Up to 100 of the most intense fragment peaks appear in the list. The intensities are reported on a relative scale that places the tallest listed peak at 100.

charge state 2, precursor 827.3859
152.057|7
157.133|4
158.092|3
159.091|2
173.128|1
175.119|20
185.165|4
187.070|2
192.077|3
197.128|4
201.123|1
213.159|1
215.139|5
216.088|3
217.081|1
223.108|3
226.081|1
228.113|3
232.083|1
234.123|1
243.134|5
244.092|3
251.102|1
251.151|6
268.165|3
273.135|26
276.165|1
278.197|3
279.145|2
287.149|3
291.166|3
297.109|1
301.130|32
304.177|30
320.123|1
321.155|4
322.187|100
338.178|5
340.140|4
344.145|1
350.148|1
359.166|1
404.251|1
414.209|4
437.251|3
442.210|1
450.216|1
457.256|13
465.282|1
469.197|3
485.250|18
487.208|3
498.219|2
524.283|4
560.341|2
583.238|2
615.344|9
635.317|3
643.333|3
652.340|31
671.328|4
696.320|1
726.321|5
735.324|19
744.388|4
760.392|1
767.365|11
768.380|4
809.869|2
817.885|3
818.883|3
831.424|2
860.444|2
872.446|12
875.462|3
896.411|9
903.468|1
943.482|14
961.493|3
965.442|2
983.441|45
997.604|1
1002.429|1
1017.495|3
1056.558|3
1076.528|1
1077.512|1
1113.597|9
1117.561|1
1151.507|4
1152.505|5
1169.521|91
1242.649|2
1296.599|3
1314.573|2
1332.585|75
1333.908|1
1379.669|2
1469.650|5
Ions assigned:
- 175.12: y1 +R
- 338.18: y2 +Y
- 437.25: y3 +V
- 524.28: y4 +S
- 652.34: y5 +Q
- 767.37: y6 +D
- 896.41: y7 +E
- 983.44: y8 +S
- 1169.52: y9 +W
- 1332.59: y10 +Y
- 1469.65: y11 +H
- 735.32: y11^2+
- 322.19: b3 +ALH
- 485.25: b4 +Y
- 671.33: b5 +W
- 1002.43: b8 +SED
- 158.09: y1-NH3
- 321.16: y2-NH3
- 635.32: y5-NH3
- 1151.51: y9-H2O
- 1314.57: y10-H2O
- 726.32: y11-H2O^2+
- 304.18: b3-H2O
- 157.13: a2
- 457.26: a4
- 643.33: a5
- 217.08: int. SE
- 244.09: int. DQ
- 251.15: int. LH
- 273.14: int. HY-CO
- 301.13: int. HY
- 350.15: int. YW
- 487.21: int. HYW
- 159.09: imm W
- 1152.51: y9-H2O iso1
Leading candidate: ALHYWSEDQSVYR, 0.99
Chemical formula: C75H104N20O23
Calculated mass: 1652.7583 Da
Error: -0.6 ppm
Matched intensity: 76%
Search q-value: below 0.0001
From protein: ErfK/YbiS/YcfS/YnhG family protein/Tat domain protein (SPO0075, Q5LWL8)

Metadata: Organisms in this study: Alteromonas macleodii and Ruegeria pomeroyi DSS-3. The protease here was trypsin. For these measurements the instrument was Orbitrap Fusion.